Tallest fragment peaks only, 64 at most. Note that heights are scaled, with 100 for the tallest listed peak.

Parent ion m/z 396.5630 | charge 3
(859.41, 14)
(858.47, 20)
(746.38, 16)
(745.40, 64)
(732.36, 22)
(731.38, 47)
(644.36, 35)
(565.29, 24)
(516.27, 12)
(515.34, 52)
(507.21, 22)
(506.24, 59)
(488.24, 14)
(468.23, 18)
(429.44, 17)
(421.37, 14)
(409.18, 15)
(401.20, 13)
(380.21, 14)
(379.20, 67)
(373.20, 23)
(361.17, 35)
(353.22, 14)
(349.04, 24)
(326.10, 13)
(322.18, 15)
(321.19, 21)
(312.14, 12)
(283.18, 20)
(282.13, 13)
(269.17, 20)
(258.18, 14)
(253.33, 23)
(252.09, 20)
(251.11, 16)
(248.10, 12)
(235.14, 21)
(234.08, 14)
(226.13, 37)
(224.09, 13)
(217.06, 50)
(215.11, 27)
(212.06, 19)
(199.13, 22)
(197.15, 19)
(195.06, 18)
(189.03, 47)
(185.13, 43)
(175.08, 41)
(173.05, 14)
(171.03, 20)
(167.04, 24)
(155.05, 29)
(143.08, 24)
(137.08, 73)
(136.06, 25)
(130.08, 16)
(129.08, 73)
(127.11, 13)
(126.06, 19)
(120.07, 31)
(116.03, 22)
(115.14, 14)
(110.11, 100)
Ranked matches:
1) LSEITEK(+8.01)PPR(+10.01) (confidence 99%)
Molecular formula: C39[13C]12H88N8[15N]6O17
Explained intensity: 25%
Taxon: Homo sapiens
Measured neutral mass: 1186.667 Da
Residues whose order the peaks leave open: L1-E3
Assigned peaks:
y(1)	185.13
y(4)^2	258.18
y(2)	282.13
b(3)-H2O	312.14
y(3)-H2O	361.17
y(6)^2	373.20
y(3)	379.20
y(3) 13C	380.21
y(4)	515.34
y(4) 13C	516.27
y(5)	644.36
y(6)	745.40
y(6) 13C	746.38
y(7)	858.47
y(7) 13C	859.41

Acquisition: The sample originates from Homo sapiens. Instrument for these spectra: Orbitrap Fusion. Low-resolution MS/MS; allow 0.5 m/z on fragment masses.